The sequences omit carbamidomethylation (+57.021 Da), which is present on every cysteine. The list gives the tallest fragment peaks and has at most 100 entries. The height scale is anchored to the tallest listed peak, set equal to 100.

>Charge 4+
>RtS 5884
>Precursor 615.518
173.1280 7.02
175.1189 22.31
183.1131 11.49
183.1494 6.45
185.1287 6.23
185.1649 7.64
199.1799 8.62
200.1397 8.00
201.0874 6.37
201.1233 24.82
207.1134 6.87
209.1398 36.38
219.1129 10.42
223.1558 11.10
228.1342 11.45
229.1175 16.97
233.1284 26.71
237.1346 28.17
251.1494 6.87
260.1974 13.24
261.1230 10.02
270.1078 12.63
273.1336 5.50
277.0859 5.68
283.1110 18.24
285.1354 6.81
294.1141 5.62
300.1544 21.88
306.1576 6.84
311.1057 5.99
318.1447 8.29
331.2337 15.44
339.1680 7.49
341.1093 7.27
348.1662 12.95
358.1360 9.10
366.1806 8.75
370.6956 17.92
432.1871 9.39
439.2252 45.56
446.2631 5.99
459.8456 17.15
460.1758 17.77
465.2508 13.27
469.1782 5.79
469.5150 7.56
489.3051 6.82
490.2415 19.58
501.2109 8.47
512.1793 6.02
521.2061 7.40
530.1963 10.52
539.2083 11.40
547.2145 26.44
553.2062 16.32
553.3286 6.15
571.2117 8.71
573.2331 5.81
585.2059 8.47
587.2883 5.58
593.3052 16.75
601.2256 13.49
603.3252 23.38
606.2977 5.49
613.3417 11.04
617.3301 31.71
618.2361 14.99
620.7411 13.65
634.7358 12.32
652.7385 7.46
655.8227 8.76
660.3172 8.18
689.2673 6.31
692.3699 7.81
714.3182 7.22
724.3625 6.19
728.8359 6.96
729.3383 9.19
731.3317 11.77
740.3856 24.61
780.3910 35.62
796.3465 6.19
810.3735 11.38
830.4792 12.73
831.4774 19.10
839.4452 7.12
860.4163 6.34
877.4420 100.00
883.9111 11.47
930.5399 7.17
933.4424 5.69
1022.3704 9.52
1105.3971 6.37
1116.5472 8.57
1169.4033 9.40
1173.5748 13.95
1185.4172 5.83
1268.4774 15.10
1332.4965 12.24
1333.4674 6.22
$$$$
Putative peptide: M(ox)YM(ox)SEHGDWYHIPYGNDAIK
Probability correct: 0.90
Not ruled out: n/a
PTMs: oxidation on M1 and oxidation on M3
Molecular formula: C110H151N27O34S2
Share of listed intensity explained: 30%
Cleavages seen: 8 of 19
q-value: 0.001
From protein: protein-disulfide reductase (C32D5.8, Q65ZJ7)
Location: 101-120
Protein's organism: Caenorhabditis elegans
Neutral mass: 2458.043 Da
Order not fixed by the main ion series: M1-Y2, M3-W9, Y10-I12, G15-N16, I19-K20
Peaks accounted for:
- y2, 260.1974
- a2, 283.1110
- internal DAI, 300.1544
- b2, 311.1057
- internal PYG, 318.1447
- y3, 331.2337
- internal GNDA, 358.1360
- internal PYGN, 432.1871
- y8++, 439.2252
- y4, 446.2631
- internal PYGND, 547.2145
- b9++, 585.2059
- y6, 617.3301
- y7, 780.3910
- y8-NH3, 860.4163
- y8, 877.4420
- b9, 1169.4033
- b10-CH4SO, 1268.4774

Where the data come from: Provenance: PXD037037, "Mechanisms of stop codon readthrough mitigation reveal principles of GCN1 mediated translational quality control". Organisms in this study: Caenorhabditis elegans and Homo sapiens. The sample was digested using trypsin. Instrument: Q Exactive HF, HCD.